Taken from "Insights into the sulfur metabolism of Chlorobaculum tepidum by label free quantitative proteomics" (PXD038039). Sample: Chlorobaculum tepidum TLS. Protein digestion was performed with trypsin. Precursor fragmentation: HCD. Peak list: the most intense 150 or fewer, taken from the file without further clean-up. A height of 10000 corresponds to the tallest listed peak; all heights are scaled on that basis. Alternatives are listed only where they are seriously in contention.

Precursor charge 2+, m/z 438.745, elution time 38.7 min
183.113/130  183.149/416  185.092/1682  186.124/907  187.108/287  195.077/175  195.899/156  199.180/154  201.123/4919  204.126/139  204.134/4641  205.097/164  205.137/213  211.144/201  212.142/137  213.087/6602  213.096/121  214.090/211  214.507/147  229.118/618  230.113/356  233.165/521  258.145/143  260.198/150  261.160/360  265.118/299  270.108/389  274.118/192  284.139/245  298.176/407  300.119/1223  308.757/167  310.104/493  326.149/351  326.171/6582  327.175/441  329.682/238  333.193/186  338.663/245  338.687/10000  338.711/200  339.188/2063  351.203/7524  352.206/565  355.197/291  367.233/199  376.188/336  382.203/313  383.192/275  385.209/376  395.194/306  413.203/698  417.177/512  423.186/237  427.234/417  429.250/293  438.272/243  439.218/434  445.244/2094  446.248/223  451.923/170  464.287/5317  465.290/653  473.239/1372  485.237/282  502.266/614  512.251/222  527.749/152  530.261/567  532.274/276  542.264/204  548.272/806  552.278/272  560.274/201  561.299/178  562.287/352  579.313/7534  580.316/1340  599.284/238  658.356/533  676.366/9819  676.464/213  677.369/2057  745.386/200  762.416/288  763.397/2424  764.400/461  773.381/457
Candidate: LSPDLFGK
P(correct): 0.99
Modified residues: none
Monoisotopic mass: 875.4753 Da
Intensity explained: 85%
Bonds covered: 6 of 7
Residues whose order the peaks leave open: G7-K8
Assignments: 204.134 (y2), 351.203 (y3), 464.287 (y4), 579.313 (y5), 676.366 (y6), 338.687 (y6²⁺), 763.397 (y7), 382.203 (y7²⁺), 201.123 (b2), 298.176 (b3), 413.203 (b4), 186.124 (y2-H2O), 187.108 (y2-NH3), 333.193 (y3-H2O), 561.299 (y5-H2O), 562.287 (y5-NH3), 658.356 (y6-H2O), 329.682 (y6-H2O²⁺), 745.386 (y7-H2O), 183.113 (b2-H2O), 395.194 (b4-H2O), 385.209 (a4), 185.092 (SP internal), 205.097 (FG internal), 213.087 (PD internal), 229.118 (DL internal), 233.165 (LF-CO internal), 261.160 (LF internal), 300.119 (SPD internal), 326.171 (PDL internal), 376.188 (DLF internal), 473.239 (PDLF internal), 530.261 (PDLFG internal), 205.137 (y2 isotope), 214.090 (PD internal isotope), 327.175 (PDL internal isotope), 339.188 (y6²⁺ isotope), 352.206 (y3 isotope), 465.290 (y4 isotope), 580.316 (y5 isotope), 677.369 (y6 isotope), 764.400 (y7 isotope)